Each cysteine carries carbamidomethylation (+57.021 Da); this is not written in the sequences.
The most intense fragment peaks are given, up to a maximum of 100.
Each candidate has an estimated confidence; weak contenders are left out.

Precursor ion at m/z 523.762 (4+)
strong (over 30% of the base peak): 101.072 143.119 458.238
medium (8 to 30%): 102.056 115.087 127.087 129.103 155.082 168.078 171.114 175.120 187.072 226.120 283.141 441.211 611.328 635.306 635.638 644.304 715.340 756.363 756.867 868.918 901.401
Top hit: GIQGPQGPRGDKGEAGEPGER (fairly high, 90%)
Chemical formula: C85H138N30O32 | Explained intensity: 86% | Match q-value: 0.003 | From protein: Collagen alpha-1(II) chain (COL2A1, P02458) | Residues: 1107-1127 | Taxon: Homo sapiens | Neutral mass: 2091.019 Da | Residues the ladder does not order: G1-I2, Q3-G4, P5-Q6, G7-K12, G13-E14, G16-E17, P18-E20
Annotation: 101.072 = Imm-Q, 102.056 = Imm-E, 127.087 = internal-GP-28, 143.119 = a2, 155.082 = internal-GP, 171.114 = b2, 175.120 = y1, 187.072 = internal-GE, 226.120 = internal-PQ, 283.141 = internal-QGP, 441.211 = y4-17, 458.238 = y4, 611.328 = internal-PRGDKG, 644.304 = y6, 715.340 = y7, 756.363 = y15^2+, 756.867 = y15^2+ isotope, 868.918 = y17^2+, 901.401 = y9

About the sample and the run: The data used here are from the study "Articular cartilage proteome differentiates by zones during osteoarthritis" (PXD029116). The sample was sourced from Homo sapiens. Protease for the digest: trypsin. Instrument: Q Exactive.